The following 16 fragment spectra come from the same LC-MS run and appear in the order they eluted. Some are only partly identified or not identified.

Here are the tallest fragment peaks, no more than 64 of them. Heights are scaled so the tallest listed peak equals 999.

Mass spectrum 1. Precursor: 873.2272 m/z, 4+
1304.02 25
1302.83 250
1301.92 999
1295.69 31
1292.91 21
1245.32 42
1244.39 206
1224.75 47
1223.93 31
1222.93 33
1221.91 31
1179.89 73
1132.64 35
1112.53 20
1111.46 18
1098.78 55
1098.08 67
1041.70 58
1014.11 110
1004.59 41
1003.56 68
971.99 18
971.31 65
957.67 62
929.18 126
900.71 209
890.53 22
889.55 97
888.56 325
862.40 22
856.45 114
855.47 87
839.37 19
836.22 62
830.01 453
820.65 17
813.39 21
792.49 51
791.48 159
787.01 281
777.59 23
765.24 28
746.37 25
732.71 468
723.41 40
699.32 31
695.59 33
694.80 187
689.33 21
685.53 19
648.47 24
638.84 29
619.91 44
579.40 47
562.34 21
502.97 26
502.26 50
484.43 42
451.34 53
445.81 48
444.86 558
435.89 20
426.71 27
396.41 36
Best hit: (+304.21)-K(+304.21)N(+0.98)DK(+304.21)EAAGEGPALYEDPPDQK(+304.21) 0.95
PTMs: a TMTpro tag on the N-terminus, a TMTpro tag on K1, deamidation on N2, a TMTpro tag on K4 and a TMTpro tag on K21
Backbone bonds with an ion: 11 of 20
Organism: Homo sapiens
Order taken from the database: K1-D3, K4-E9, P11-A12, P18-D19
Assignments:
- y1 +K(+304.21), 451.34
- y2 +Q, 579.40
- y4 +PD, 791.48
- y5 +P, 888.56
- y5(2+), 444.86
- y6 +D, 1003.56
- y6(2+), 502.26
- y7 +E, 1132.64
- y8 +Y, 1295.69
- b3(2+) +(+304.21)-K(+304.21)N(+0.98)D, 484.43
- b9(2+), 929.18
- b10(2+) +G, 957.67
- b12(2+) +PA, 1041.70
- b12(3+), 694.80
- b13(2+) +L, 1098.08
- b13(3+), 732.71
- b14(2+) +Y, 1179.89
- b14(3+), 787.01
- b15(2+) +E, 1244.39
- b15(3+), 830.01
- b16(2+) +D, 1301.92
- b17(3+) +P, 900.71
- b20(3+) +PDQ, 1014.11
- y2-NH3, 562.34
- b8-H2O(2+), 855.47
- y4 isotope, 792.49
- y5 isotope, 889.55
- y6 isotope, 1004.59

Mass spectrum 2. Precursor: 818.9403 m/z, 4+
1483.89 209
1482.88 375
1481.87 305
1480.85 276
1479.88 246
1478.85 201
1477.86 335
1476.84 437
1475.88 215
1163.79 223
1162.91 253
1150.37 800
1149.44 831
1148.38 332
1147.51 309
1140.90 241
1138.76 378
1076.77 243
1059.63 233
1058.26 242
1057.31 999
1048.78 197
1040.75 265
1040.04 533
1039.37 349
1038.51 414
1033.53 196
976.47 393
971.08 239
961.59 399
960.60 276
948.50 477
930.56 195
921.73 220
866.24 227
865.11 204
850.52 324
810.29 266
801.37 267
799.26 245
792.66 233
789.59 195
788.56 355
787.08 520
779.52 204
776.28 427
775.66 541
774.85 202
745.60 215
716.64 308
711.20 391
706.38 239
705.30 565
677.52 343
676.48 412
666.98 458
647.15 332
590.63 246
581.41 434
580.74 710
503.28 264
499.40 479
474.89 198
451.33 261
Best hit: (+304.21)-YLTEHPDPNNENIVGYN(+0.98)NK(+304.21)K(+304.21) 0.75
Assignments:
- y1 +K(+304.21), 451.33
- y3(2+) +NK(+304.21), 499.40
- y7(2+), 716.64
- y13(2+), 1057.31
- y13(3+), 705.30
- b2 +(+304.21)-YL, 581.41
- b5 +TEH, 948.50
- b5(2+), 474.89
- b7(2+) +PD, 580.74
- b12(2+), 865.11
- b13(2+) +I, 921.73
- b14(2+) +V, 971.08
- b17(2+) +GYN(+0.98), 1138.76
- b5-H2O, 930.56

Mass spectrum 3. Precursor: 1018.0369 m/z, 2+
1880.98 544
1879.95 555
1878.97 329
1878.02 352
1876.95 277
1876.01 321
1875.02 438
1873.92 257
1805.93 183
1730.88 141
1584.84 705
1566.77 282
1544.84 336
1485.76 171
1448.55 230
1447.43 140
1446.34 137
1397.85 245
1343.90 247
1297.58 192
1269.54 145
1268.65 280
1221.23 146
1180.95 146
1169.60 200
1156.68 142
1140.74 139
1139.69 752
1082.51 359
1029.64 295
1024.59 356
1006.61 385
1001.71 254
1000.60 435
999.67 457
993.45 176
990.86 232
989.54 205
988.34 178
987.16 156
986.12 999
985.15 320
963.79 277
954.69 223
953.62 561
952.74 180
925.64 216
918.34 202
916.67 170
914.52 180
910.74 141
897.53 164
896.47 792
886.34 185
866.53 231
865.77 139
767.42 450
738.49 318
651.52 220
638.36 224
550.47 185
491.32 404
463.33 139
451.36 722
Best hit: (+304.21)-WFEEN(+0.98)ASQSTVK(+304.21) 0.99
PTMs: a TMTpro tag on the N-terminus, deamidation on N5 and a TMTpro tag on K12
Backbone bonds with an ion: 11 of 11
Organism: Homo sapiens
Order taken from the database: none
Assignments:
- y1 +K(+304.21), 451.36
- y2 +V, 550.47
- y3 +T, 651.52
- y4 +S, 738.49
- y5 +Q, 866.53
- y6 +S, 953.62
- y7 +A, 1024.59
- y8 +N(+0.98), 1139.69
- y9 +E, 1268.65
- y10 +E, 1397.85
- y11 +F, 1544.84
- b1 +(+304.21)-W, 491.32
- b2 +F, 638.36
- b3 +E, 767.42
- b4 +E, 896.47
- b6 +N(+0.98)A, 1082.51
- b7 +S, 1169.60
- b8 +Q, 1297.58
- b10 +ST, 1485.76
- b11 +V, 1584.84
- b5-H2O, 993.45
- b11-H2O, 1566.77
- a1, 463.33
- b4 isotope, 897.53
- y6 isotope, 954.69
- y8 isotope, 1140.74
- y9 isotope, 1269.54

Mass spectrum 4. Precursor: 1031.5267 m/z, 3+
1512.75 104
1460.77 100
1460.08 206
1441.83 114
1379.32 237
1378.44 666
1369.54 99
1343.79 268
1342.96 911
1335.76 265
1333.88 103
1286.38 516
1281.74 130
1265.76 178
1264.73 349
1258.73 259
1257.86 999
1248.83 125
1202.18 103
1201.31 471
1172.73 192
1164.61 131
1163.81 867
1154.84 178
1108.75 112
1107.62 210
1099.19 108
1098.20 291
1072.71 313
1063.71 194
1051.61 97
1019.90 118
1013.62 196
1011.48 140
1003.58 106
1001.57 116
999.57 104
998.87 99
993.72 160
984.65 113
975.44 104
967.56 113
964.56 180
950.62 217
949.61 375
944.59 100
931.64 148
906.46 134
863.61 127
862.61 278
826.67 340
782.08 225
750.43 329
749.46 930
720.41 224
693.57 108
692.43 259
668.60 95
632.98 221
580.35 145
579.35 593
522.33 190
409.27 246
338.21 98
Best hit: (+304.21)-SQSLSR(+0.98)SNVASSAAC(+57.02)SSASSLGLGLAYR 0.90
PTMs: a TMTpro tag on the N-terminus, citrullination on R6 and carbamidomethylation on C15
Backbone bonds with an ion: 17 of 27
Organism: Homo sapiens
Order taken from the database: S1-L4, S5-S7, N8-V9, S11-A13, A18-S19
Assignments:
- y2 +YR, 338.21
- y3 +A, 409.27
- y4 +L, 522.33
- y5 +G, 579.35
- y6 +L, 692.43
- y7 +G, 749.46
- y8 +L, 862.61
- y9 +S, 949.61
- y11 +AS, 1107.62
- y13 +SS, 1281.74
- y14 +C(+57.02), 1441.83
- y15 +A, 1512.75
- b4, 720.41
- b7 +SR(+0.98)S, 1051.61
- b9 +NV, 1264.73
- b9(2+), 632.98
- b10 +A, 1335.76
- b10(2+), 668.60
- b14(2+), 826.67
- b17(2+) +C(+57.02)SS, 993.72
- b19(2+) +AS, 1072.71
- b21(2+) +SL, 1172.73
- b22(2+) +G, 1201.31
- b23(2+) +L, 1257.86
- b24(2+) +G, 1286.38
- b25(2+) +L, 1342.96
- b26(2+) +A, 1378.44
- b27(2+) +Y, 1460.08
- b17-H2O(2+), 984.65
- b19-H2O(2+), 1063.71
- b21-H2O(2+), 1163.81
- b23-H2O(2+), 1248.83
- b25-H2O(2+), 1333.88
- b6 or y20(2+), 964.56
- y5 isotope, 580.35
- y6 isotope, 693.57
- y7 isotope, 750.43
- y8 isotope, 863.61
- y9 isotope, 950.62
- y11 isotope, 1108.75
- b9 isotope, 1265.76

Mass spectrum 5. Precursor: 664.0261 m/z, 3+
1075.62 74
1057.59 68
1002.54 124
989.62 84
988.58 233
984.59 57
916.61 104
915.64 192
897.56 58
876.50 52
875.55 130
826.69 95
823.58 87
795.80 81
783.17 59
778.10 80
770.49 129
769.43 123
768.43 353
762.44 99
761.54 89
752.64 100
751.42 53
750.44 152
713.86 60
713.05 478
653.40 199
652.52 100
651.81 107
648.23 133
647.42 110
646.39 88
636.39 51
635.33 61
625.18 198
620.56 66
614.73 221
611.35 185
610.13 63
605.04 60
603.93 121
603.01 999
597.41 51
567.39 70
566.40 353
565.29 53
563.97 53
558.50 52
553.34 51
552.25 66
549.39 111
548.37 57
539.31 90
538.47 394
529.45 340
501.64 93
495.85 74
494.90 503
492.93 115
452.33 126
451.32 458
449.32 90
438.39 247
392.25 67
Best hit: (+304.21)-SPASDLLSFDSN(+0.98)K(+304.21) 0.98
PTMs: a TMTpro tag on the N-terminus, deamidation on N12 and a TMTpro tag on K13
Backbone bonds with an ion: 10 of 12
Organism: Homo sapiens
Order taken from the database: P2-S4
Assignments:
- y1 +K(+304.21), 451.32
- y2 +N(+0.98), 566.40
- y3 +S, 653.40
- y4 +D, 768.43
- y5 +F, 915.64
- y6 +S, 1002.54
- y6(2+), 501.64
- y7(2+) +L, 558.50
- y8(2+) +L, 614.73
- b1 +(+304.21)-S, 392.25
- b4 +PAS, 647.42
- b5 +D, 762.44
- b6 +L, 875.55
- b6(2+), 438.39
- b7 +L, 988.58
- b7(2+), 494.90
- b8 +S, 1075.62
- b8(2+), 538.47
- b11(2+) +FDS, 713.05
- b12(2+) +N(+0.98), 770.49
- y2-H2O, 548.37
- y3-H2O, 635.33
- y4-H2O, 750.44
- y5-H2O, 897.56
- y6-H2O(2+), 492.93
- b8-H2O, 1057.59
- b8-H2O(2+), 529.45
- b9-H2O(2+), 603.01
- b12-H2O(2+), 761.54
- y7-H2O(2+) or y2-NH3, 549.39
- y1 isotope, 452.33
- y2 isotope, 567.39
- y4 isotope, 769.43
- b6 isotope, 876.50
- y5 isotope, 916.61
- b7 isotope, 989.62

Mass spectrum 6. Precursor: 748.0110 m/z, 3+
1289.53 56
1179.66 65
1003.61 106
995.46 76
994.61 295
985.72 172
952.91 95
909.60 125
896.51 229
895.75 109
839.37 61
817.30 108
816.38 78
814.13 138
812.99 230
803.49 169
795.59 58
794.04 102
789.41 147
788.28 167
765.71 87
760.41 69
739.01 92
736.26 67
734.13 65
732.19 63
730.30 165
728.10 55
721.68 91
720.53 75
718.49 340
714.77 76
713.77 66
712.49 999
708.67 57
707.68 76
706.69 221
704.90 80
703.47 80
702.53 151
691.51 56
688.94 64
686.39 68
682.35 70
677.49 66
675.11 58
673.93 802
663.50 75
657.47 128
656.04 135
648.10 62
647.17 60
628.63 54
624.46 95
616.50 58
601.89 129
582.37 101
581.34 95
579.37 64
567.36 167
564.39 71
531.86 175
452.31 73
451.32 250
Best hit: (+304.21)-YYDMNAANVGWNNSTFA 0.60
Assignments:
- y7, 839.37
- y8 +G, 896.51
- b8(2+), 624.46
- b9(2+) +V, 673.93
- b10(2+) +G, 702.53
- b11(2+) +W, 795.59
- b13(2+) +NN, 909.60
- b14(2+) +S, 952.91
- b15(2+) +T, 1003.61
- b15-H2O(2+), 994.61
- a3, 718.49

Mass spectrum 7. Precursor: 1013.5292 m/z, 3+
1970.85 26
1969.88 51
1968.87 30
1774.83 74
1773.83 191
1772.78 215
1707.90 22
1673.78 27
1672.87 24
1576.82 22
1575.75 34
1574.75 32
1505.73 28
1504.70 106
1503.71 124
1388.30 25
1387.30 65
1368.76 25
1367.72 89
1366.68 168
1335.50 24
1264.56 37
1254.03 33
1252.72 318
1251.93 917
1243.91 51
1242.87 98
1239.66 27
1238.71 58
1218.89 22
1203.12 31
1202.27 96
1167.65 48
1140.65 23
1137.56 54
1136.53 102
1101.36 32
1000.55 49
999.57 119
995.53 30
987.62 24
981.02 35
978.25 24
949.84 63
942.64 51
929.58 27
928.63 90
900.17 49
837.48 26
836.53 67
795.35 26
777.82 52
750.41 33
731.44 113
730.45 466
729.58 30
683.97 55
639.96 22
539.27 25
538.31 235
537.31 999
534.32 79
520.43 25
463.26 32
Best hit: (+304.21)-SAAPVPTAPAAGAPLMDFGNDFVPPAPR 0.90
PTMs: a TMTpro tag on the N-terminus
Backbone bonds with an ion: 12 of 27
Organism: Homo sapiens
Order taken from the database: S1-A2, P4-V5, P6-T7, P9-A10, G12-A13, L15-M16, D17-F22, P24-R28
Assignments:
- y5, 537.31
- y14, 1575.75
- y15 +P, 1672.87
- b2 +(+304.21)-SA, 463.26
- b3 +A, 534.32
- b5 +PV, 730.45
- b7 +PT, 928.63
- b8 +A, 999.57
- b10 +PA, 1167.65
- b11 +A, 1238.71
- b13 +GA, 1366.68
- b16 +PLM, 1707.90
- b22(2+), 1202.27
- b23(2+) +V, 1251.93
- y9-NH3, 995.53
- b23-H2O(2+), 1242.87
- y5 isotope, 538.31
- b5 isotope, 731.44
- b7 isotope, 929.58
- b8 isotope, 1000.55
- b11 isotope, 1239.66
- b13 isotope, 1367.72
- y15 isotope, 1673.78

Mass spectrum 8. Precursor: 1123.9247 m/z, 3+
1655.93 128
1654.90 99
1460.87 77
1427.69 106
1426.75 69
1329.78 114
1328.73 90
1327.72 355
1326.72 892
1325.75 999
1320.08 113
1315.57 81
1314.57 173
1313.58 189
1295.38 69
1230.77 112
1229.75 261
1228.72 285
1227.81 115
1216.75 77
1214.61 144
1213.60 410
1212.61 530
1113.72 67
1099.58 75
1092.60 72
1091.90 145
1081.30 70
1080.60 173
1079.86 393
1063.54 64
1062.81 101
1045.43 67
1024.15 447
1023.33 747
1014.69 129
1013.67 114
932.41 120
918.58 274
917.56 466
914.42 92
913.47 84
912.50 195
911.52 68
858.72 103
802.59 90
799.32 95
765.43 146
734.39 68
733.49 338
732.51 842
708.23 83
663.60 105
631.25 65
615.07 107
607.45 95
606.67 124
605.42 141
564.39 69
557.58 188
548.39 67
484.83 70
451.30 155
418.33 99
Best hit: (+304.21)-TEFTQGMILPTMN(+0.98)GESVDPVGQPALK(+304.21) 0.65
Assignments:
- y1 +K(+304.21), 451.30
- y2 +L, 564.39
- y4 +PA, 732.51
- y6 +GQ, 917.56
- y8 +PV, 1113.72
- y8(2+), 557.58
- y9 +D, 1228.72
- y9(2+), 615.07
- y14(2+), 858.72
- y17(2+) +PTM, 1023.33
- y18(2+) +L, 1079.86
- b5, 911.52
- b6(2+) +G, 484.83
- b7 +M, 1099.58
- b8 +I, 1212.61
- b9 +L, 1325.75
- b12 +PTM, 1654.90
- b14(2+) +N(+0.98)G, 914.42
- b22(2+), 1320.08
- b4-H2O, 765.43
- y4 isotope, 733.49
- y6 isotope, 918.58
- b8 isotope, 1213.60
- y9 isotope, 1229.75
- b9 isotope, 1326.72

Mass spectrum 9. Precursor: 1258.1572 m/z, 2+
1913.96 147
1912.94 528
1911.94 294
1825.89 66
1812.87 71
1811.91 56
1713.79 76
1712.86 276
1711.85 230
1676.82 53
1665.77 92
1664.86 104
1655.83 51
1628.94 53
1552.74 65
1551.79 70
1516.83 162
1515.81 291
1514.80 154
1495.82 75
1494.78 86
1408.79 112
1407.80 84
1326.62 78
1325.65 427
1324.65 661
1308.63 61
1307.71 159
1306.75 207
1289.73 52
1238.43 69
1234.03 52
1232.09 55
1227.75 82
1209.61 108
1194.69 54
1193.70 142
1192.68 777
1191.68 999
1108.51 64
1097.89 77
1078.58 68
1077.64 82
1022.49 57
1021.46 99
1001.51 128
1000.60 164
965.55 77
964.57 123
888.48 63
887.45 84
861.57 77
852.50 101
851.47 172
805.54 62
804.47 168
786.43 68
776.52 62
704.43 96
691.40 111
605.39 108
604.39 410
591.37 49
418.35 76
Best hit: (+304.21)-IADSIGC(+57.02)STN(+0.98)NILFLTDVTR 0.98
PTMs: a TMTpro tag on the N-terminus, carbamidomethylation on C7 and deamidation on N10
Backbone bonds with an ion: 14 of 19
Organism: Homo sapiens
Order taken from the database: A2-D3, T16-R20
Assignments:
- y5, 591.37
- y6 +L, 704.43
- y7 +F, 851.47
- y8 +L, 964.57
- y9 +I, 1077.64
- y10 +N, 1191.68
- y11 +N(+0.98), 1306.75
- y12 +T, 1407.80
- y13 +S, 1494.78
- y15 +GC(+57.02), 1711.85
- y17 +SI, 1911.94
- b1 +(+304.21)-I, 418.35
- b3 +AD, 604.39
- b4 +S, 691.40
- b5 +I, 804.47
- b6 +G, 861.57
- b7 +C(+57.02), 1021.46
- b8 +S, 1108.51
- b9 +T, 1209.61
- b10 +N(+0.98), 1324.65
- b12 +NI, 1551.79
- b13 +L, 1664.86
- b14 +F, 1811.91
- y11-NH3, 1289.73
- b5-H2O, 786.43
- a5, 776.52
- b3 isotope, 605.39
- b5 isotope, 805.54
- y7 isotope, 852.50
- y8 isotope, 965.55
- b7 isotope, 1022.49
- y9 isotope, 1078.58
- y10 isotope, 1192.68
- y11 isotope, 1307.71
- b10 isotope, 1325.65
- y13 isotope, 1495.82
- b12 isotope, 1552.74
- b13 isotope, 1665.77
- y15 isotope, 1712.86
- b14 isotope, 1812.87

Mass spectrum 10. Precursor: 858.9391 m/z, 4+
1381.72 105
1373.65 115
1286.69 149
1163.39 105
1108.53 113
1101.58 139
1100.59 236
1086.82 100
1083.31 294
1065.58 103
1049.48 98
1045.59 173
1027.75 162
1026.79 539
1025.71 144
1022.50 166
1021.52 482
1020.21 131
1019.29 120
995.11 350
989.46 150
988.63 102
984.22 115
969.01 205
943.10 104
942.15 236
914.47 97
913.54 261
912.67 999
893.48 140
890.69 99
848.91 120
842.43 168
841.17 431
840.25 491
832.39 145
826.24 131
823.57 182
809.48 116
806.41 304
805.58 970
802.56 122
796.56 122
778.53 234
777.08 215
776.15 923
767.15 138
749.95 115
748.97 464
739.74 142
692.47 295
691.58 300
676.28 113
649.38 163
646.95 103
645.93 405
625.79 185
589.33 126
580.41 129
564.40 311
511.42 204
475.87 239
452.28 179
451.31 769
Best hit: (+304.21)-AC(+57.02)IEN(+0.98)GASC(+57.02)IDISGEPQFLELMQLK(+304.21) 0.95
PTMs: a TMTpro tag on the N-terminus, carbamidomethylation on C2, deamidation on N5, carbamidomethylation on C9 and a TMTpro tag on K25
Backbone bonds with an ion: 16 of 24
Organism: Homo sapiens
Order taken from the database: A1-I3, G6-A7, G14-E15, P16-L19, E20-L21
Assignments:
- y1 +K(+304.21), 451.31
- y2 +L, 564.40
- y3 +Q, 692.47
- y4 +M, 823.57
- y6 +EL, 1065.58
- y10(2+), 776.15
- y13(2+) +SGE, 912.67
- y14(2+) +I, 969.01
- y15(2+) +D, 1026.79
- y16(2+) +I, 1083.31
- y17(2+) +C(+57.02), 1163.39
- b3 +(+304.21)-AC(+57.02)I, 649.38
- b4 +E, 778.53
- b5 +N(+0.98), 893.48
- b7 +GA, 1021.52
- b8 +S, 1108.53
- b10 +C(+57.02)I, 1381.72
- b11(2+) +D, 748.97
- b12(2+) +I, 805.58
- b13(2+) +S, 848.91
- b15(2+) +GE, 942.15
- b12-H2O(2+), 796.56
- b17-H2O(2+), 1045.59
- y1 isotope, 452.28
- b7 isotope, 1022.50

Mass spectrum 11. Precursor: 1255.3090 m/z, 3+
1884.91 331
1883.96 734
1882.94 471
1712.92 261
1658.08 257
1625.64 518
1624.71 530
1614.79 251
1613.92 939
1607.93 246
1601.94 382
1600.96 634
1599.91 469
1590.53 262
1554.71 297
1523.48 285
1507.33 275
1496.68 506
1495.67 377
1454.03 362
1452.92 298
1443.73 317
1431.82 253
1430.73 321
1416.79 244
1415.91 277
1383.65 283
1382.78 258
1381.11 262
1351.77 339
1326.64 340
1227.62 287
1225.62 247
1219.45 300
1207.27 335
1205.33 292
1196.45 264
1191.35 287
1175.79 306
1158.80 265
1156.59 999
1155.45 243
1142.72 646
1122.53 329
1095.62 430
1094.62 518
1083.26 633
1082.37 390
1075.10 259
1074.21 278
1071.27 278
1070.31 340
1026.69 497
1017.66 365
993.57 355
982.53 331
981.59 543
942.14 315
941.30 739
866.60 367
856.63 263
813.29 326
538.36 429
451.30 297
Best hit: (+304.21)-TTDEELEEMLESGNPAIFTSGIIDSQISK(+304.21) isolated at M+1 0.45; or (+304.21)-TTDEELEEMLESGN(+0.98)PAIFTSGIIDSQISK(+304.21) 0.30
Assignments under the best match:
- y1 +K(+304.21), 451.30
- y2 +S, 538.36
- y5 +SQI, 866.60
- y6 +D, 981.59
- y7 +I, 1094.62
- y10 +SGI, 1351.77
- y11 +T, 1452.92
- y12 +F, 1599.91
- y13 +I, 1712.92
- y15(2+) +PA, 941.30
- y17(2+) +GN, 1026.69
- y18(2+) +S, 1070.31
- y20(2+) +LE, 1191.35
- b6, 993.57
- b7 +E, 1122.53
- b10 +EML, 1495.67
- b11 +E, 1624.71
- b12(2+) +S, 856.63
- b14 +GN, 1882.94
- b17(2+) +PAI, 1082.37
- b9 or b23-H2O(2+), 1382.78
- y6 isotope, 982.53
- y7 isotope, 1095.62
- b11 isotope, 1625.64

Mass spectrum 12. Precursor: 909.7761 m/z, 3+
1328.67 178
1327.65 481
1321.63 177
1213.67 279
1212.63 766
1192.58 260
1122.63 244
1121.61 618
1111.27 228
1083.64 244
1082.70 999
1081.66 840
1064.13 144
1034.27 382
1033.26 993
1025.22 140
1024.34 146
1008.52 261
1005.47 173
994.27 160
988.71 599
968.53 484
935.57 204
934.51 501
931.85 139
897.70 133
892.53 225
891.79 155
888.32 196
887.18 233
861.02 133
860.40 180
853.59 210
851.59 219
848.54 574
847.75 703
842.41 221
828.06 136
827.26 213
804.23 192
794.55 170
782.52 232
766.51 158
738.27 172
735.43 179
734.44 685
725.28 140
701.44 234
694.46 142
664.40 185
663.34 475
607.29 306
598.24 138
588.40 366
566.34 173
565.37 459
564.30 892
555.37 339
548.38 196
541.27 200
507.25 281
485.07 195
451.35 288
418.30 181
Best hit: (+304.21)-FIEC(+47.98)YIAEQNMVSIAVGC(+57.02)ATR 0.85
PTMs: a TMTpro tag on the N-terminus, trioxidation on C4 and carbamidomethylation on C18
Backbone bonds with an ion: 12 of 20
Organism: Homo sapiens
Order taken from the database: F1-E3, C4-Y5, Q9-N10, S13-I14, C18-R21
Assignments:
- y4, 507.25
- y5 +G, 564.30
- y6 +V, 663.34
- y7 +A, 734.44
- y9 +SI, 934.51
- y15(2+), 804.23
- y16(2+) +I, 860.40
- b3 +(+304.21)-FIE, 694.46
- b5 +C(+47.98)Y, 1008.52
- b6 +I, 1121.61
- b7 +A, 1192.58
- b8 +E, 1321.63
- b10(2+) +QN, 782.52
- b11(2+) +M, 847.75
- b12(2+) +V, 897.70
- b15(2+) +SIA, 1033.26
- b16(2+) +V, 1082.70
- b17(2+) +G, 1111.27
- y16-H2O(2+), 851.59
- b14-H2O(2+), 988.71
- y6 isotope, 664.40
- y7 isotope, 735.43
- y9 isotope, 935.57
- b6 isotope, 1122.63

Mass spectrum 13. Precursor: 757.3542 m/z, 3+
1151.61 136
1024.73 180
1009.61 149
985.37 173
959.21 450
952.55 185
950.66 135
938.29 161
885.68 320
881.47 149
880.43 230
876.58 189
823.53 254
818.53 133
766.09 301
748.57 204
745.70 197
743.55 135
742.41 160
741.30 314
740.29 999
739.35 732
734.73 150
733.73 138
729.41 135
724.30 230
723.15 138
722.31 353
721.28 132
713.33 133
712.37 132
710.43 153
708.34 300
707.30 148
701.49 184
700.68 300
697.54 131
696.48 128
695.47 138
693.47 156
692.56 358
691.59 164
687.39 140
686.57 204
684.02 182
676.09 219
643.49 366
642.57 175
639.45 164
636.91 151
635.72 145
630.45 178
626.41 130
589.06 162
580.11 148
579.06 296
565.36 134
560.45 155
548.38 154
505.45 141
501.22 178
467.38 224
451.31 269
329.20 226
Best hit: (+304.21)-EYIIEGFENMPAAFMGM(+15.99) 0.80; or (+304.21)-EYIIEGFENMPAAFM(+15.99)GM 0.15
Organism: Homo sapiens
Assignments under the best match:
- y4, 501.22
- y7 +PAA, 740.29
- y9 +NM, 985.37
- b3 +(+304.21)-EYI, 710.43
- b4 +I, 823.53
- b5 +E, 952.55
- b6 +G, 1009.61
- b9(2+) +FEN, 700.68
- b10(2+) +M, 766.09
- b13(2+) +PAA, 885.68
- b14(2+) +F, 959.21
- b15(2+) +M, 1024.73
- y7-H2O, 722.31
- b8(2+) or y6, 643.49
- y7-H2O isotope, 723.15
- y7 isotope, 741.30

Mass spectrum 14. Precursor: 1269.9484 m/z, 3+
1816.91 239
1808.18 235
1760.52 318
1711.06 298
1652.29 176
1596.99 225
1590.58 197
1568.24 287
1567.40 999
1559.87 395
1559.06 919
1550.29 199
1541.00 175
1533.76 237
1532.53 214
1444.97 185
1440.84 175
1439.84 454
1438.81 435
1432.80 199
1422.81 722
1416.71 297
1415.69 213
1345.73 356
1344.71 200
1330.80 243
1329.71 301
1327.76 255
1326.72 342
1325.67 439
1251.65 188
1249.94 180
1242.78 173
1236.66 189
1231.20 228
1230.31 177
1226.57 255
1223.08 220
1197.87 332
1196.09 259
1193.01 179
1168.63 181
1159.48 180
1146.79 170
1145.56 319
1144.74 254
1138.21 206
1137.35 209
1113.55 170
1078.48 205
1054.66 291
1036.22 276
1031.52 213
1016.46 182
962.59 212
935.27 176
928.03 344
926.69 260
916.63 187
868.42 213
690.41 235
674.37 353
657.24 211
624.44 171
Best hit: (+304.21)-GFDPFMNLVIDEC(+57.02)VEMATSGQ(+0.98)QNNIGM(+15.99)VVIR isolated at M+2 0.65; or (+304.21)-GFDPFMNLVIDEC(+57.02)VEMATSGQQ(+0.98)NNIGM(+15.99)VVIR isolated at M+2 0.15; or (+304.21)-GFDPFMNLVIDEC(+57.02)VEMATSGQQN(+0.98)NIGM(+15.99)VVIR isolated at M+2 0.05
Organism: Homo sapiens
Assignments under the best match:
- y6, 690.41
- y9 +NNI, 1031.52
- y10 +Q, 1159.48
- y12 +GQ(+0.98), 1345.73
- y13 +S, 1432.80
- y14 +T, 1533.76
- b3 +(+304.21)-GFD, 624.44
- b7, 1113.55
- b8 +L, 1226.57
- b9 +V, 1325.67
- b10 +I, 1438.81
- b15(2+), 1036.22
- b17(2+) +MA, 1137.35
- b19(2+) +TS, 1231.20
- b25(2+), 1559.06
- y13-NH3, 1415.69
- b5 or y16(2+), 868.42
- b9 isotope, 1326.72
- b10 isotope, 1439.84

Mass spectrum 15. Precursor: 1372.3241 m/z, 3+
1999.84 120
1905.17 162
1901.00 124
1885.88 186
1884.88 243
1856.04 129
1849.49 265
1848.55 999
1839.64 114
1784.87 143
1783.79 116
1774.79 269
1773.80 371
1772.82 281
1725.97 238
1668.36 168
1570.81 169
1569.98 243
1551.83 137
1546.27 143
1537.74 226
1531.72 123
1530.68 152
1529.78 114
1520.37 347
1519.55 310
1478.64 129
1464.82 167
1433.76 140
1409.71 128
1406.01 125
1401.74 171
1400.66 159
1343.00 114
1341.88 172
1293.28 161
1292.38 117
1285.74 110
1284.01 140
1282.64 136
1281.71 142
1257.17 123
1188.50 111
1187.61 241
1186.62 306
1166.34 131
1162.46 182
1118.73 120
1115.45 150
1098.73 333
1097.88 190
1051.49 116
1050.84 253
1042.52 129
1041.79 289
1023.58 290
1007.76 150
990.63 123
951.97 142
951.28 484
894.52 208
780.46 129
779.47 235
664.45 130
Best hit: (+304.21)-DEDDDC(+57.02)TYSYTMEGDGAPGPN(+0.98)STVLVHK(+304.21)K(+304.21) 0.45
Assignments:
- y8, 1520.37
- y14(2+), 1007.76
- y28(2+), 1848.55
- b3 +(+304.21)-DED, 664.45
- b4 +D, 779.47
- b5 +D, 894.52
- b15(2+), 1051.49
- b17(2+) +GA, 1115.45
- y28-H2O(2+), 1839.64
- b15-H2O(2+), 1042.52
- a12, 1772.82
- b4 isotope, 780.46

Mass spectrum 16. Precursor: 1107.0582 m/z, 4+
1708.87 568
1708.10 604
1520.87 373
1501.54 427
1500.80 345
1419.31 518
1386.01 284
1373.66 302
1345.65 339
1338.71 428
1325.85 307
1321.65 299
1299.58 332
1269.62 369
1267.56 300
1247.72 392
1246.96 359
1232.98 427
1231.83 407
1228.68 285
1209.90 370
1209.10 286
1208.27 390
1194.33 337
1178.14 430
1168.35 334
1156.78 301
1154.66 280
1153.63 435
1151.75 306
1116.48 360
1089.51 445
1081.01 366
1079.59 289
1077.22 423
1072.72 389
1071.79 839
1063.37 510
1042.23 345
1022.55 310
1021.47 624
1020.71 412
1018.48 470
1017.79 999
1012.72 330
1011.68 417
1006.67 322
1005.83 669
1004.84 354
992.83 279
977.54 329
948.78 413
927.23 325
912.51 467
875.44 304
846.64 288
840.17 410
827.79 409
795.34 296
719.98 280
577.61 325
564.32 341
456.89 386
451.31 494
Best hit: (+304.21)-ATPPQIVN(+0.98)GDQYC(+57.02)GDYELFVEAVEQNTLQEFLK(+304.21) 0.50
Assignments:
- y1 +K(+304.21), 451.31
- y2 +L, 564.32
- y20(2+), 1338.71
- y26(2+), 1708.10
- b6, 912.51
- b7 +V, 1011.68
- b12(2+), 795.34
- b24(2+), 1501.54
- b19-H2O(2+), 1228.68
- b7 isotope, 1012.72

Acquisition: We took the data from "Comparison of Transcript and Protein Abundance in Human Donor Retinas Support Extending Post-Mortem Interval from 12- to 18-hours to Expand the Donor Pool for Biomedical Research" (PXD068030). The sample comes from Homo sapiens. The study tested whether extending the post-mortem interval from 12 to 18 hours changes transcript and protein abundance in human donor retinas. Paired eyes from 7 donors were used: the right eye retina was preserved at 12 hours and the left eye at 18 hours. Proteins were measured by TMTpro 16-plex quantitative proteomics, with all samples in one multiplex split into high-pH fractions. Digestion of the proteins employed trypsin. Fragmentation by CID; spectra measured on Orbitrap Eclipse. Fragment tolerance: 0.5 m/z.